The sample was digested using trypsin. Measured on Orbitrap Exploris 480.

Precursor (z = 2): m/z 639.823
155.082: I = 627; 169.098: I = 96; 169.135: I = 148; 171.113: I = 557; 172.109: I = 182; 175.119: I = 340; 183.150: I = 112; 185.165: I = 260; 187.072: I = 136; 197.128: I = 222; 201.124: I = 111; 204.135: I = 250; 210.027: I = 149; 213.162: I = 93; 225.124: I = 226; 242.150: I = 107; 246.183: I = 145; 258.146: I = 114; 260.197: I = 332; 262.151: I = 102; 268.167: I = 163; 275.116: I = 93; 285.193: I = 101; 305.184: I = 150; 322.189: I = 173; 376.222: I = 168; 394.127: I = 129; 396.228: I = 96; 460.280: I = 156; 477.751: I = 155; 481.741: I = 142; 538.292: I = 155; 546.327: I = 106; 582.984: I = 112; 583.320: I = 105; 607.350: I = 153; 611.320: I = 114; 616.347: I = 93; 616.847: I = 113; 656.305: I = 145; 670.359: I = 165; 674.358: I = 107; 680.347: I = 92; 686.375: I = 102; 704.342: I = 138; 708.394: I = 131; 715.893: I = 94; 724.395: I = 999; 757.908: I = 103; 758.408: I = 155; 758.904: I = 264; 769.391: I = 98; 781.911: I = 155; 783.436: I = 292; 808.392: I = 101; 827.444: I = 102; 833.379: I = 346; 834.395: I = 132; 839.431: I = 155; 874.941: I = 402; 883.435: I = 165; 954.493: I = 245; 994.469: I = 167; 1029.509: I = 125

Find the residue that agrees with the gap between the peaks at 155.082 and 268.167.
gap=113.085; residue=leucine or isoleucine (L/I); residue mass=113.084

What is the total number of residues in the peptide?
The peptide has 12 residues.

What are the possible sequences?
GPLQNLSDHLAN
Estimated probability: 99%

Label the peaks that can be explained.
155.082 b2+
187.072 y2-NH3+
268.167 b3+
396.228 b4+
481.741 b9++
611.320 y11++
656.305 y6+
769.391 y7+
808.392 b8-NH3+
883.435 y8+
994.469 y9-NH3+

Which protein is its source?
Chlorophyll a-b binding protein, chloroplastic (LhcII-4, Q93VE0), residues 229 to 240.

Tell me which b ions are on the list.
b2, b3, b4 and b9.